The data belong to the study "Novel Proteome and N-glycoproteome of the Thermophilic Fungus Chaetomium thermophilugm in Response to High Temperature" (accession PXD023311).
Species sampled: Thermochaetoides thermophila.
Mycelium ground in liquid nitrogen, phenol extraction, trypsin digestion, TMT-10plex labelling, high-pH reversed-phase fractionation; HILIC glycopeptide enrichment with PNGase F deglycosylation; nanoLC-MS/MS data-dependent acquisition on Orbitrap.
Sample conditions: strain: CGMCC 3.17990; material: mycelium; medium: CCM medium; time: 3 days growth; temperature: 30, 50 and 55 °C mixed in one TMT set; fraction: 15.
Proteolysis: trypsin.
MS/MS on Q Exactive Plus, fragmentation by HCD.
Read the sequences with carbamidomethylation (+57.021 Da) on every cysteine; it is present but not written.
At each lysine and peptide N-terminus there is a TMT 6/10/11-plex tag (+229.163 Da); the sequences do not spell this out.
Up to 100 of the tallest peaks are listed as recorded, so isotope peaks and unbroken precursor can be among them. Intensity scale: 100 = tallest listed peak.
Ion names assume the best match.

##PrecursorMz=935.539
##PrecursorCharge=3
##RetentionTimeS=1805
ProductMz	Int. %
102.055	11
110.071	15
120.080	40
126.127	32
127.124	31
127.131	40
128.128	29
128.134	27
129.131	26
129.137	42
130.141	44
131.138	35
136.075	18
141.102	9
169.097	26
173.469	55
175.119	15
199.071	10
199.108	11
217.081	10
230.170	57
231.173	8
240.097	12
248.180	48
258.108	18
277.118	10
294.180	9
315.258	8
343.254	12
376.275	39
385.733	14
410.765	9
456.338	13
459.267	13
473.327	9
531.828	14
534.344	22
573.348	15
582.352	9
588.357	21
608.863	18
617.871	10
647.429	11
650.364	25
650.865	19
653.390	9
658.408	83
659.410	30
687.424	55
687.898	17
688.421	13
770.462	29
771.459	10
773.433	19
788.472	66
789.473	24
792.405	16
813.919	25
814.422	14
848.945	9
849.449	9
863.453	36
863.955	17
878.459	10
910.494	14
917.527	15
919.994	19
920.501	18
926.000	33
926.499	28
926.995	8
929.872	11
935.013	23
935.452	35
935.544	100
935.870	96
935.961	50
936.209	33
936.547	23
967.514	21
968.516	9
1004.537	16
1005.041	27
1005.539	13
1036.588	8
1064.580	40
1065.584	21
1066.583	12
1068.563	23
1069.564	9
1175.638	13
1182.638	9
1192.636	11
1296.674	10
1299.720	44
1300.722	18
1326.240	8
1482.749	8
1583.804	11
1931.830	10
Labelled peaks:
175.119 y(1)+
1299.720 y(9)+
650.364 y(9)++
343.254 b(1)+
456.338 b(2)+
410.765 b(5)++
531.828 b(7)++
582.352 b(8)++
617.871 b(9)++
653.390 b(10)++
573.348 b(8)-H2O++
608.863 b(9)-H2O++
687.898 b(11)-H2O++
315.258 a(1)+
935.544 p+++
102.055 imm(E)
110.071 imm(H)
230.170 tag ion
126.127 reporter ion
127.124 reporter ion
127.131 reporter ion
128.128 reporter ion
128.134 reporter ion
129.131 reporter ion
129.137 reporter ion
130.141 reporter ion
131.138 reporter ion
231.173 tag ion 13C
650.865 y(9)++ 13C
1300.722 y(9)+ 13C
Matches:
- LIHNIIETAASIPEGQNELKR | firm
Modified residues: only the fixed ones
Molecular formula: C118[13C]8H212N32[15N]2O37
Explained intensity: 33%
Cleavages seen: 9 of 20
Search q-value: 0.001
From protein: Branchpoint-bridging protein (CTHT_0068240, G0SH06)
Protein positions: 265-285